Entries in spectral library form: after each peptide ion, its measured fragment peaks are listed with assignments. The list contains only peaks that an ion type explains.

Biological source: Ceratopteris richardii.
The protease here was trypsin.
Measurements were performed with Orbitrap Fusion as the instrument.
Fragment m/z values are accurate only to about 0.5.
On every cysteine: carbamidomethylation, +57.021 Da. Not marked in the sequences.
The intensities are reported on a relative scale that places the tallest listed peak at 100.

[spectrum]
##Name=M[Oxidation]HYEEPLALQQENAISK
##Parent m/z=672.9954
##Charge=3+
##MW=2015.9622
idx	m/z	Abundance (%)	Annotation
1	418.24	8	y4
2	459.19	9	y8(2+) or b7(2+)
3	494.44	35	b8(2+)
4	515.80	48	y9(2+)
5	532.19	10	y5
6	550.84	50	b9(2+)
7	615.24	33	b10(2+)
8	661.45	34	y6
9	662.47	8	y6 M+1
10	743.41	13	b12(2+)
11	789.49	23	y7
12	790.50	7	y7 M+1
13	835.96	30	b14(2+)
14	892.66	100	b15(2+)
15	917.45	22	y8
16	918.41	15	y8 M+1
17	936.42	53	b16(2+)
18	987.39	34	b8
19	1030.69	9	y9
Probability: 0.99

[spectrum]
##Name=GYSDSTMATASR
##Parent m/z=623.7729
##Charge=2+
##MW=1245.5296
idx	m/z	Abundance (%)	Annotation
1	221.13	15	b2
2	315.12	10	y3-H2O
3	434.27	55	y4
4	487.24	11	y5-H2O
5	504.93	64	y10-H2O(2+) or y5
6	510.02	9	b5
7	513.69	26	y10(2+)
8	611.08	100	b6
9	612.00	31	b6 M+1
10	614.42	71	p-H2O(2+)
11	636.22	39	y6
12	637.25	8	y6 M+1
13	724.27	13	b7-H2O
14	737.52	19	y7
15	742.24	16	b7
16	795.29	9	b8-H2O
17	813.35	36	b8
18	814.47	10	b8 M+1
19	824.28	18	y8
20	939.50	24	y9
21	985.39	10	b10
22	1026.36	26	y10
23	1027.32	9	y10 M+1
Probability: 0.99

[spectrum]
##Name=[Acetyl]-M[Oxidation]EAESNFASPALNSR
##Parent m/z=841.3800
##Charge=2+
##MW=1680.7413
idx	m/z	Abundance (%)	Annotation
1	319.15	14	b2
2	376.15	35	y3
3	489.24	14	y4
4	657.42	62	y6
5	682.39	32	y13(2+)
6	744.37	56	y7
7	746.89	54	y14(2+)
8	815.31	27	y8
9	867.23	100	b7
10	868.34	32	b7 M+1
11	1076.74	12	y10
12	1105.45	18	b10-NH3
13	1163.59	13	y11
14	1193.29	25	b11
15	1292.77	20	y12
16	1507.82	13	b14
Probability: 0.99

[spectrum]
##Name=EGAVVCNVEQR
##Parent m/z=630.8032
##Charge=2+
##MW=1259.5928
idx	m/z	Abundance (%)	Annotation
1	303.23	9	y2
2	432.25	24	y3
3	531.12	9	y4
4	616.46	29	b6
5	621.62	95	p-H2O(2+)
6	645.25	23	y5
7	713.48	7	b7-NH3
8	805.42	100	y6
9	806.40	45	y6 M+1
10	904.37	56	y7
11	905.44	30	y7 M+1
12	958.35	21	b9
13	1003.58	22	y8
14	1069.35	8	b10-NH3
Probability: 0.99

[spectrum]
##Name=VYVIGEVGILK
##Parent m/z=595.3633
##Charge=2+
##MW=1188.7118
idx	m/z	Abundance (%)	Annotation
1	235.12	23	a2
2	263.14	58	b2
3	362.12	42	b3
4	430.25	18	y4
5	475.28	35	b4
6	529.41	9	y5
7	715.45	100	y7
8	716.47	33	y7 M+1
9	760.39	12	b7
10	828.43	82	y8
11	829.51	55	y8 M+1
12	927.55	78	y9
13	928.58	49	y9 M+1
14	930.60	9	b9
Probability: 0.99